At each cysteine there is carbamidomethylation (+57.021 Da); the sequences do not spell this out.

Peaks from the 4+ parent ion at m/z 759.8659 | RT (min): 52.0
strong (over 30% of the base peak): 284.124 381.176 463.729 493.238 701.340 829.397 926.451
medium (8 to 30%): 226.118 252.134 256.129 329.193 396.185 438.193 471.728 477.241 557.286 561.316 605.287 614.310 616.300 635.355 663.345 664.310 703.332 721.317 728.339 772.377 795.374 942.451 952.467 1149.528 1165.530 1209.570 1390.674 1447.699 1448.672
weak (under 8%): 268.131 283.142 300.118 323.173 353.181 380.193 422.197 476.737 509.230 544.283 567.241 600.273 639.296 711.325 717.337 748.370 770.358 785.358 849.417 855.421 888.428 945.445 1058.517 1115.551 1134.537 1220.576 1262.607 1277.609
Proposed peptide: GLP[Oxidation]GPPGAP[Oxidation]GPQGFQGPPGEPGEPGASGPMGPR - 25%; else GLPGPP[Oxidation]GAP[Oxidation]GPQGFQGPPGEPGEPGASGPMGPR - 10%
Observed mass: 3035.434 Da
Interpreted peaks for the leading candidate:
- 926.451: y_10
- 463.729: y_10++
- 284.124: internal-PGE
- 829.397: y_9
- 701.340: y_7
- 493.238: internal-P[Oxidation]GPPGA
- 381.176: internal-PPGE
- 663.345: b_8
- 1209.570: y_13
- 614.310: y_6
- 795.374: y_17++
- 772.377: y_8
- 226.118: internal-PQ
- 605.287: y_13++
- 557.286: y_5
- 1447.699: b_16
- 635.355: a_8
- 329.193: y_3
- 396.185: internal-P[Oxidation]GPQ
- 1390.674: b_15
- 252.134: internal-GPP
- 1262.607: b_14
- 1115.551: b_13
- 268.131: internal-P[Oxidation]GP
- 323.173: b_4-H2O
- 283.142: internal-GPQ
- 717.337: y_31++++
- 380.193: internal-QGPP
- 1058.517: b_12
- 567.241: internal-PGEPGE

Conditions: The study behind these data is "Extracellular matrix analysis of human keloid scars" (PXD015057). The biological source of the sample is Homo sapiens. Cleaved with trypsin. The peptides were measured on Q Exactive.